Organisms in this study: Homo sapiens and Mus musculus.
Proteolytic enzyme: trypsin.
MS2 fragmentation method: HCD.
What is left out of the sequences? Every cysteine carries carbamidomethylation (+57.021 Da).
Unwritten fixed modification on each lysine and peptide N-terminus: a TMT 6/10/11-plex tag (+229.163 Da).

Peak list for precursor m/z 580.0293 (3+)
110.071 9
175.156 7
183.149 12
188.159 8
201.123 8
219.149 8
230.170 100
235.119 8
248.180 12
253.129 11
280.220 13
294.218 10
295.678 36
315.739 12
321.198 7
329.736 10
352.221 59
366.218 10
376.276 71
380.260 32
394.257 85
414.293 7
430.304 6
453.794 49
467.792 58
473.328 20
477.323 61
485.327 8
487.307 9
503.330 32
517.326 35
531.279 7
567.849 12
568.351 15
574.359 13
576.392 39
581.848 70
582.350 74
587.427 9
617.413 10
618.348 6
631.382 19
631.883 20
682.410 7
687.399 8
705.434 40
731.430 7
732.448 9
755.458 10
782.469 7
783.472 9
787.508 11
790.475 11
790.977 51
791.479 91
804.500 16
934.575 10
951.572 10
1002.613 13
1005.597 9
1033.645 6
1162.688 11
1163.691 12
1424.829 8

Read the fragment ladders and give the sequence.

The precursor sits at m/z 580.0293 with charge 3+, so the neutral mass is 1737.066 Da.

Starting from water plus a proton (19.018), the y series reads from the C-terminus:
y1 376.276: +357.258 = K(+229.16)
y2 477.323: +101.047 = T
y3 576.392: +99.069 = V
y4 705.434: +129.042 = E
y5 804.500: +99.066 = V
y6 951.572: +147.072 = F
Last y ion to whole peptide (MH+): 786.50 = a stretch that the mass alone does not identify

The b ions, taken from the N-terminus, build up from a proton (1.007):
b1 587.427: +586.420 = K(+229.16) with the terminal +229.16
b3 787.508: +200.081 = a gap that could be A + E
b4 934.575: +147.067 = F
b5 1033.645: +99.070 = V
b6 1162.688: +129.043 = E
From the last b ion to the whole peptide (MH+, less water): 557.37 = a stretch that the mass alone does not identify

What the steps support is K(200.081 Da)FVEVTK; they leave the rest open.

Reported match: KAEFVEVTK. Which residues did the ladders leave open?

AE weighs 200.080, for the gap of 200.081.
Calculated mass 1737.065 Da; observed 1737.066 Da.

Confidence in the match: 99%
Fragment annotation: whole tag at 230.170, b3 2+ at 394.257, b6 2+ 13C at 582.350, y1 at 376.276, b6 2+ at 581.848, y2 at 477.323, b4 2+ at 467.792, y4 at 705.434, y3 at 576.392, b5 2+ at 517.326, b7 2+ 13C at 631.883, b7 2+ at 631.382, y5 at 804.500, prec-NH3 3+ at 574.359, b6 13C at 1163.691, b3 at 787.508, b6 at 1162.688, b4 at 934.575, b1 2+ at 294.218, y6 at 951.572, b2 2+ at 329.736, b1 at 587.427, int. VT at 201.123, b5 at 1033.645